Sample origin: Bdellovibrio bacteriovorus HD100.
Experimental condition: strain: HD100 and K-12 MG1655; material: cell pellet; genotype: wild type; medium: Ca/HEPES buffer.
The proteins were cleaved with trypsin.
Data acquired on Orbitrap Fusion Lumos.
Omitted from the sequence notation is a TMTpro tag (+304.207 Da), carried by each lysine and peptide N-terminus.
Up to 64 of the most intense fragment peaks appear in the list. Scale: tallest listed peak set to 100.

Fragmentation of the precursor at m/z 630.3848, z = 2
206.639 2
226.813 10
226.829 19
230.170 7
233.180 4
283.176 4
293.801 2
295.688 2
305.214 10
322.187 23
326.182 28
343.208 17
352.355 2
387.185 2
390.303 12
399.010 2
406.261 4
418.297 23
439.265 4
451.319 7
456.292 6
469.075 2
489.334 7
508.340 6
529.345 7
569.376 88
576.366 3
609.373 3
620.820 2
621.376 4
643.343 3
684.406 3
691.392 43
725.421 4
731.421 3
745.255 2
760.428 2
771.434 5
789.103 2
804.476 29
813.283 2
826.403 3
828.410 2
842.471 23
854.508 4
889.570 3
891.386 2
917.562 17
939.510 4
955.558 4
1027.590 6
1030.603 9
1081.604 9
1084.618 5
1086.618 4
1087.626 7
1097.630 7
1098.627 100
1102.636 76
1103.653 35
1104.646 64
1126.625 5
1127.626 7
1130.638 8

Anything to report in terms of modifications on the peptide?
No modifications to list.

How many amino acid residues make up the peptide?
9 residues long.

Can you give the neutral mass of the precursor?
1258.755 Da, where the mass equals 2 times (m/z − 1.00728).

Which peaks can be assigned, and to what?
y3 +PAR at 343.21; y4 +L at 456.29; y5 +L at 569.38; y6 +D at 684.41; y7 +S at 771.43; y8 +A at 842.47; b1 +I at 418.30; b2 +A at 489.33; b3 +S at 576.37; b4 +D at 691.39; b5 +L at 804.48; b6 +L at 917.56; y3-NH3 at 326.18; y4-NH3 at 439.27; a1 at 390.30; a6 at 889.57; prec-H2O 2+ at 621.38; internal ASDL at 387.19; cleaved tag at 305.21

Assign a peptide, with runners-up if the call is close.
IASDLLPAR [0.99]

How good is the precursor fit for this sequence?
Calculation gives m/z 630.3858, hence an error of -1.5 ppm.